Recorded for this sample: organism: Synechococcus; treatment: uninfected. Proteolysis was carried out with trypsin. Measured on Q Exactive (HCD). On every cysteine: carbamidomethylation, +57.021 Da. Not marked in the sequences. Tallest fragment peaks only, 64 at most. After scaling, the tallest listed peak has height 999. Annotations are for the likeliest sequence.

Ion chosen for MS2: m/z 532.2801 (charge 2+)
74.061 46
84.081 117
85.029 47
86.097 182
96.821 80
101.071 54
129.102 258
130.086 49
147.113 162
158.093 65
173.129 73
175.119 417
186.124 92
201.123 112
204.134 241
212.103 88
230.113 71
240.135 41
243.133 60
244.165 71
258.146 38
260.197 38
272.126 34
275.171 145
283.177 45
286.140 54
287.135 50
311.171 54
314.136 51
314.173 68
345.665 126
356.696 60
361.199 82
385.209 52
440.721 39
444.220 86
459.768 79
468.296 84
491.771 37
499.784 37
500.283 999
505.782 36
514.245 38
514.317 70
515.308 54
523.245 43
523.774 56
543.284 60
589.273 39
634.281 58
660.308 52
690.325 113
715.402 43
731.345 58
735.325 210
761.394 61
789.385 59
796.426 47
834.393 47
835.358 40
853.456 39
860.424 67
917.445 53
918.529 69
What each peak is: 147.11 [y1 +K] | 204.13 [y2 +G] | 275.17 [y3 +A] | 444.22 [b4] | 543.28 [b5 +V] | 690.33 [b6 +M(+15.99)] | 345.67 [b6(2+)] | 789.39 [b7 +V] | 860.42 [b8 +A] | 917.45 [b9 +G] | 129.10 [y1-H2O] | 130.09 [y1-NH3] | 186.12 [y2-H2O] | 258.15 [y3-NH3] | 796.43 [b8-CH4SO] | 853.46 [b9-CH4SO] | 761.39 [a7] | 500.28 [parent-CH4SO(2+)] | 523.77 [parent-NH3(2+)] | 74.06 [immonium T] | 84.08 [immonium K-NH3]
First choice: RATDVM(+15.99)VAGK
Posterior probability: 99%
Not ruled out: -
PTMs: oxidation on M6 | Bond coverage: 6 of 9 | Neutral mass: 1062.546 Da | Stretches of unproven order: R1-D4
Probably co-isolated: GATVTTEDGGR/2 at m/z 532.25, with 175.12 [y1] | 230.11 [b3] | 634.28 [y6] | 735.33 [y7] | 834.39 [y8]